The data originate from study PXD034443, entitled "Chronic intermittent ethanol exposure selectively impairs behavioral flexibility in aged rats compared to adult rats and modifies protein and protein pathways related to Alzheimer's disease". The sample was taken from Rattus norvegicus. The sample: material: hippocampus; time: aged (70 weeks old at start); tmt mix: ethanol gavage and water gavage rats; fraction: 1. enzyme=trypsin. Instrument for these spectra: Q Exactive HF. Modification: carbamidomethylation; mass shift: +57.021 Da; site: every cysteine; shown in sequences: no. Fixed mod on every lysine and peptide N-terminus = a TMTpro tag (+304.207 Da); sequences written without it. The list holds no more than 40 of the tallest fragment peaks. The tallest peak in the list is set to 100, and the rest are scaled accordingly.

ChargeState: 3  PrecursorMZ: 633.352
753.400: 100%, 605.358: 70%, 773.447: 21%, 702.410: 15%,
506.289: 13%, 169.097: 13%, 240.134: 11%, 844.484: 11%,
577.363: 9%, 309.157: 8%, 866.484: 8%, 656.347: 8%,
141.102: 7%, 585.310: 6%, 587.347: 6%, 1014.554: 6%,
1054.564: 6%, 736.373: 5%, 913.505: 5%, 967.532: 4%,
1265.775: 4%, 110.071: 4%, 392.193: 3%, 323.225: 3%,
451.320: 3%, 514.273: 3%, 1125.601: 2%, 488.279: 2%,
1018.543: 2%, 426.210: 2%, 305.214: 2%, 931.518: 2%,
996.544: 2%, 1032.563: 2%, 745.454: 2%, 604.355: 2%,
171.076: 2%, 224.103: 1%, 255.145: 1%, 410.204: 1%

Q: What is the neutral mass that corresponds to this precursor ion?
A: Multiplying (m/z − 1.00728) by 3 gives a neutral mass of 1897.034 Da.

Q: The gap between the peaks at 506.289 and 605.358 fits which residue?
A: Between the peaks lies a gap of 99.069, matching valine (V), for which the residue mass is 99.068.

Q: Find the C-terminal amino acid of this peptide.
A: Arginine, written R.

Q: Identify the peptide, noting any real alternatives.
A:
  GGSVPAASTLPAAANGPR [very strong]

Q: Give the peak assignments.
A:
753.400  y8
605.358  b4
773.447  b6
702.410  b5
506.289  b3
169.097  int(PA)
240.134  int(PAA)
844.484  b7
577.363  a4
866.484  y9
656.347  y7
141.102  int(PA-CO)
585.310  y6
587.347  b4-H2O
1014.554  b9-H2O
1054.564  y11
736.373  y8-NH3
913.505  b8-H2O
967.532  y10
514.273  y5
1125.601  y12
488.279  b3-H2O
426.210  y4-NH3
305.214  cleaved tag
931.518  b8
1032.563  b9
745.454  a6
255.145  y2-NH3

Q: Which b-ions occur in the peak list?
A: b3, b4, b5, b6, b7, b8 and b9.

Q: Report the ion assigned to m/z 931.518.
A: The annotation at m/z 931.518 is b8, which stands for the first 8 residues (GGSVPAAS), charge 1+.

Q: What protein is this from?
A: Ras-related protein Rab-26 (Rab26, P51156), residues 11 to 28.

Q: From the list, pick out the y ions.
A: y5, y6, y7, y8, y9, y10, y11 and y12.